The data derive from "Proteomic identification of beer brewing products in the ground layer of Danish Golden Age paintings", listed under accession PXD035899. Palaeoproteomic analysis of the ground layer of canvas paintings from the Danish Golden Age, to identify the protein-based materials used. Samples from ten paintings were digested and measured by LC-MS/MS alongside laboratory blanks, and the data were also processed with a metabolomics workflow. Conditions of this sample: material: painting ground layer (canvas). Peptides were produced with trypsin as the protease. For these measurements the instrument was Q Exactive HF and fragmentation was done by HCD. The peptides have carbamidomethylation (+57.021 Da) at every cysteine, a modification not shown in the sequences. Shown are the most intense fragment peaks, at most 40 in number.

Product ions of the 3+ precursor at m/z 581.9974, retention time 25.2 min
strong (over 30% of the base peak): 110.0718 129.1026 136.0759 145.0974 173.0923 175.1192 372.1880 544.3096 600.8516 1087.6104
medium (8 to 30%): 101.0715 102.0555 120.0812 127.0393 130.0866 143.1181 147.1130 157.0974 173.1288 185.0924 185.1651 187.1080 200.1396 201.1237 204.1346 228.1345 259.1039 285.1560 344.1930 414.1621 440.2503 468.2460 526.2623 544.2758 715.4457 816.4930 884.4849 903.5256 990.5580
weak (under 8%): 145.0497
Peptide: TASGNIIPSSTGAAK(me)AVGK
Estimated probability: 80%
Ion assignments:
129.1026 y1-H2O
130.0866 y1-NH3
145.0974 a2
147.1130 y1
157.0974 internal VG
173.0923 b2
185.0924 internal PS
187.1080 y2-NH3
200.1396 internal NI-CO
204.1346 y2
228.1345 internal NI
259.1039 internal SGN
285.1560 internal GNI
372.1880 internal SGNI
414.1621 b5-NH3
526.2623 b6-H2O
544.2758 b6
544.3096 y12++
600.8516 y13++
715.4457 y8
816.4930 y9
903.5256 y10
990.5580 y11
1087.6104 y12